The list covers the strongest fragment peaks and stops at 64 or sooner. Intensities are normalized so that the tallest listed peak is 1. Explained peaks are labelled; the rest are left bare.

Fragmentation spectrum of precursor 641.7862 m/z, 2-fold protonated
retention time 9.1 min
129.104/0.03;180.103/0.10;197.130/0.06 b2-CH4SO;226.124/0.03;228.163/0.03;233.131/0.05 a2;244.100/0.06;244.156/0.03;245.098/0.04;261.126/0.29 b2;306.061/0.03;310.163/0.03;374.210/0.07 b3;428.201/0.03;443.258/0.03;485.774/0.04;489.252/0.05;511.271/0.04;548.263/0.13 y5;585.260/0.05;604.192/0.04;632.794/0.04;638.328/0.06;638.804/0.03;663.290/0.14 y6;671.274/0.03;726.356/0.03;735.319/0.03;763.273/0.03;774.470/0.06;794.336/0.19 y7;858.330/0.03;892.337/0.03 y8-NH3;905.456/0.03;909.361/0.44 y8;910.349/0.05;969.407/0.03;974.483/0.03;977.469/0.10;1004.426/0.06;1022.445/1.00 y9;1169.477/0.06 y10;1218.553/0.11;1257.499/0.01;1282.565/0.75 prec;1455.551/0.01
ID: LM[Oxidation]LDMDGTENK
Conf.: 99%
Mods: oxidation on M2; Molecular formula: C51H87N13O21S2; Intensity explained: 70%; Bond coverage: 6 of 10; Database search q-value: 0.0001; Measured neutral mass: 1281.558 Da

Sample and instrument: Sample from Dicentrarchus labrax. Conditions of this sample: run type: pooled QC. Protease used: trypsin. Spectrometer: TripleTOF 5600.